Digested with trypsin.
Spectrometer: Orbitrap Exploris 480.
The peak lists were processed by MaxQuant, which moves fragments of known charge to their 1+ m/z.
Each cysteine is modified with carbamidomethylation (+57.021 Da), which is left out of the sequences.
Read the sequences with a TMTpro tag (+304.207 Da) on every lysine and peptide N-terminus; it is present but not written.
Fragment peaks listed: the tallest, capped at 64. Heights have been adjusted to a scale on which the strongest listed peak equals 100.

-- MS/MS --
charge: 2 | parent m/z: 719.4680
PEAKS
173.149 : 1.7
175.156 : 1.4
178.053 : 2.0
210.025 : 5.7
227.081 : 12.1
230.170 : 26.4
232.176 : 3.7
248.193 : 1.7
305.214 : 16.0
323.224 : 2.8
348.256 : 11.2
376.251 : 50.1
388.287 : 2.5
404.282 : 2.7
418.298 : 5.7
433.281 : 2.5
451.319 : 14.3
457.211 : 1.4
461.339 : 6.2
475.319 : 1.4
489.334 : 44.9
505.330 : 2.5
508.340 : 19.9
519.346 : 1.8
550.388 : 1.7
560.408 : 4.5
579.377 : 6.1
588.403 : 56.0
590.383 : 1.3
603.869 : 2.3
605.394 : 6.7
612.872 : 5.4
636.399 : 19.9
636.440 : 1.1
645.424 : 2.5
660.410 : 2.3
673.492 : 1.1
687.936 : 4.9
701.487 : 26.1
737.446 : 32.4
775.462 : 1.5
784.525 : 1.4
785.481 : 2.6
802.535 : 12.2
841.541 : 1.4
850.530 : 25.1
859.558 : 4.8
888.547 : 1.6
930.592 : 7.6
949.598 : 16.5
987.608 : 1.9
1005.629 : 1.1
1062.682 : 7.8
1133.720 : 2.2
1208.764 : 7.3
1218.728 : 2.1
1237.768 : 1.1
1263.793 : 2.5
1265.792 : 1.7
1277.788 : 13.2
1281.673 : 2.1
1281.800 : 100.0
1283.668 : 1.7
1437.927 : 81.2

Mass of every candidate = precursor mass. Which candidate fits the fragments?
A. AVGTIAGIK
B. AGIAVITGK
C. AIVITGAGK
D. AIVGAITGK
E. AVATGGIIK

Selected: C, AIVITGAGK. Series b and y, matched ions: 5 for A, 7 for B, 16 for C, 11 for D and 5 for E.

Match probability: 99%
Fragment assignments: [(451.319, "y1"), (508.340, "y2"), (579.377, "y3"), (636.399, "y4"), (737.446, "y5"), (850.530, "y6"), (949.598, "y7"), (1062.682, "y8"), (376.251, "b1"), (489.334, "b2"), (588.403, "b3"), (701.487, "b4"), (802.535, "b5"), (859.558, "b6"), (930.592, "b7"), (987.608, "b8"), (784.525, "b5-H2O"), (841.541, "b6-H2O"), (348.256, "a1"), (461.339, "a2"), (560.408, "a3"), (673.492, "a4"), (1437.927, "precursor"), (305.214, "cleaved tag")]